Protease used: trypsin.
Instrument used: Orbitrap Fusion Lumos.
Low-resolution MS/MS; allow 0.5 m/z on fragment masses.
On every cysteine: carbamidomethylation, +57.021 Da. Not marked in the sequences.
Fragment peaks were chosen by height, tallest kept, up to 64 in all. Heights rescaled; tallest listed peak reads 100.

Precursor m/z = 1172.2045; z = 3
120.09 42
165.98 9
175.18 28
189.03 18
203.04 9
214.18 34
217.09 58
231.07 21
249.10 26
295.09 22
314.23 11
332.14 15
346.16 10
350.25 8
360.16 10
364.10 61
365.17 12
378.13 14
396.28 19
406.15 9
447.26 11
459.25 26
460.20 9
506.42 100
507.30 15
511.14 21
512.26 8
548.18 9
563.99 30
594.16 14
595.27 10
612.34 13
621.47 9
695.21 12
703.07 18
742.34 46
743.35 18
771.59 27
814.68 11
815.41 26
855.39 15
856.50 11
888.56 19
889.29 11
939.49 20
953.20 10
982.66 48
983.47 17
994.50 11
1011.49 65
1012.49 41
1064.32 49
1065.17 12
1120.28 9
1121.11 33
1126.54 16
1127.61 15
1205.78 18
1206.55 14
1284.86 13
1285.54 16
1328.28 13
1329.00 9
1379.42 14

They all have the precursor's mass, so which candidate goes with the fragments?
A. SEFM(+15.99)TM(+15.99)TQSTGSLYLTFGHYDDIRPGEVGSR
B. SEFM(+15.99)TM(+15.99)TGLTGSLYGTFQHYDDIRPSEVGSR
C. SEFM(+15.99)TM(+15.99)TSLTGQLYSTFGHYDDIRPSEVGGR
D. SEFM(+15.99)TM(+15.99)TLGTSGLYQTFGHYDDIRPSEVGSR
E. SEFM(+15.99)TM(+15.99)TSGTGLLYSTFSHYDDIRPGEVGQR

Candidate E, SEFM(+15.99)TM(+15.99)TSGTGLLYSTFSHYDDIRPGEVGQR. How many b and y ions does each candidate match? 6 for A, 9 for B, 7 for C, 9 for D and 24 for E.

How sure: near certain
Annotated peaks: 120.09 F immonium, 175.18 y1, 189.03 a2, 217.09 b2, 346.16 b3-H2O, 360.16 y3, 364.10 b3, 365.17 b3 isotope, 459.25 y4, 460.20 y4 isotope, 506.42 y9 2+, 511.14 b4, 512.26 b4 isotope, 563.99 y10 2+, 594.16 b5-H2O, 621.47 y11 2+, 742.34 y7, 743.35 y7 isotope, 771.59 y13 2+, 888.56 y15 2+, 982.66 y17 2+, 994.50 y9-NH3, 1011.49 y9, 1012.49 y9 isotope, 1064.32 y18 2+, 1126.54 y10, 1205.78 y21 2+, 1284.86 y23 2+, 1328.28 y24 2+